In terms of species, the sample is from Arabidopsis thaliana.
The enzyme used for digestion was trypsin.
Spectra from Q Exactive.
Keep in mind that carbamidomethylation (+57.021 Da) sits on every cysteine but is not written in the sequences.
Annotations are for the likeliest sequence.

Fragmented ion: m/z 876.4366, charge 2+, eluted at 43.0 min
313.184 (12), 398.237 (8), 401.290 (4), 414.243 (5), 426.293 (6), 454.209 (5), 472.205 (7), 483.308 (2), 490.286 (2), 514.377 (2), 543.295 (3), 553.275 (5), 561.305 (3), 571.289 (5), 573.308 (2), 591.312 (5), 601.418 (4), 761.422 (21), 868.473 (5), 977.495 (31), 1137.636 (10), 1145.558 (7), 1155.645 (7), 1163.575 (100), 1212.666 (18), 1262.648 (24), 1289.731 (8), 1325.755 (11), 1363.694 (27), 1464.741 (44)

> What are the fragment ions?
591.312 [y5], 761.422 [y7], 977.495 [y9], 1163.575 [y10], 1262.648 [y11], 1363.694 [y12], 1464.741 [y13], 573.308 [y5-H2O], 1145.558 [y10-H2O], 571.289 [b5-H2O]

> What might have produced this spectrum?
TWTTVWTDGLTSLDR
Conf.: 0.99
Could also be: -

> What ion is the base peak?
m/z: 1163.575 | Ion: y10 | Description: the last 10 residues (WTDGLTSLDR), charge 1+